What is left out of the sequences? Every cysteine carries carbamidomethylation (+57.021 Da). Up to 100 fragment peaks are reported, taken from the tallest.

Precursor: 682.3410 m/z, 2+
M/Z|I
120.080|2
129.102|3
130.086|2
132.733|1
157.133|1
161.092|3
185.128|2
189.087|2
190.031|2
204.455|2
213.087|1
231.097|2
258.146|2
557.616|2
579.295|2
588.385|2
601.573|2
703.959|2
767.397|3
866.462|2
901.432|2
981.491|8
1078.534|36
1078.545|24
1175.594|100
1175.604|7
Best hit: TSPPDVYNLTEK
Estimated confidence: 90%
Elemental formula: C60H94N14O22 | Calculated mass: 1362.6667 Da | Matched intensity: 71% | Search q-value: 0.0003 | Protein match: F-box only protein 21-like (LOC113508012, A0A7E5X2Z7) | Organism: Trichoplusia ni | Measured neutral mass: 1362.667 Da | Order not fixed by the main ion series: T1-S2, Y7-K12
Peak annotations: y6 767.397, y7 866.462, y8 981.491, y9 1078.545, y10 1175.594, b2 189.087, y1-H2O 129.102, y1-NH3 130.086, y10-H2O²⁺ 579.295, a2 161.092, a3 258.146, PD internal 213.087, TE internal 231.097

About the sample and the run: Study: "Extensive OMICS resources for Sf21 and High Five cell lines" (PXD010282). Species listed for the study: Spodoptera frugiperda and Trichoplusia ni. Sample conditions: strain: High Five; material: cells; extract: tryptic peptides, high pH reversed-phase prefractionated; method: MaxQuant Andromeda peak list, HCD FTMS. The sample was digested using trypsin. The peak lists were processed by MaxQuant, which moves fragments of known charge to their 1+ m/z.